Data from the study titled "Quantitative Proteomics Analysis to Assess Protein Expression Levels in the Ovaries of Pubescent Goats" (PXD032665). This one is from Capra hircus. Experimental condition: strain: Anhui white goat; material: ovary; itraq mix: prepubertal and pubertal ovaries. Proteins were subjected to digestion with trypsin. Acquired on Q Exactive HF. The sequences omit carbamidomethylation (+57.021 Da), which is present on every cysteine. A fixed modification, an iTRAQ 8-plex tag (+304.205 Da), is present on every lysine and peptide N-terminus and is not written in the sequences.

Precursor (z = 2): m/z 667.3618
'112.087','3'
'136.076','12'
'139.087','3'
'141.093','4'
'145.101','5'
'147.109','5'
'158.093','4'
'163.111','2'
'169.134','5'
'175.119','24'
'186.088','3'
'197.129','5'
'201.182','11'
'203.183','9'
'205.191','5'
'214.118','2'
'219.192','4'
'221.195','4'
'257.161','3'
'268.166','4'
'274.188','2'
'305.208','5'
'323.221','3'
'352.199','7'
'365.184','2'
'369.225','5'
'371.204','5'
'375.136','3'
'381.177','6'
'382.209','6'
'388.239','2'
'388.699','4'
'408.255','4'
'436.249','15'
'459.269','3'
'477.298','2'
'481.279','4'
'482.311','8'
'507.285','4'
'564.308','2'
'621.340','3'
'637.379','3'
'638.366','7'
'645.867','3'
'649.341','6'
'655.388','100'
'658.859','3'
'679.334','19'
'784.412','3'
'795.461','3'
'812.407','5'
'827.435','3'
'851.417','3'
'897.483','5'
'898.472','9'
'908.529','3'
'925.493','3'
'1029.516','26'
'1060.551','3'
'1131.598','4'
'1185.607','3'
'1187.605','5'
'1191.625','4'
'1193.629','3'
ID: MAGDPVANVR (0.99)
Modifications: only the fixed ones; Elemental formula: C49[13C]7H96N17[15N]O17S; Backbone bonds with an ion: 7 of 9; Source protein: Protein phosphatase 2 scaffold subunit Aalpha (PPP2R1A, A0A8C2R6Y7); Species: Capra hircus
Fragment assignments: imm R-NH3 112.087, y1-NH3 158.093, internal PV-CO 169.134, y1 175.119, internal AN 186.088, internal PV 197.129, internal NV 214.118, y2-NH3 257.161, internal PVA 268.166, y2 274.188, y3-NH3 371.204, internal PVAN 382.209, a1 408.255, b1 436.249, y4 459.269, internal PVANV 481.279, b2 507.285, b3 564.308, y6-NH3 638.366, y6 655.388, parent-NH3 2+ 658.859, b4 679.334, y8 827.435, y9 898.472, b8 1060.551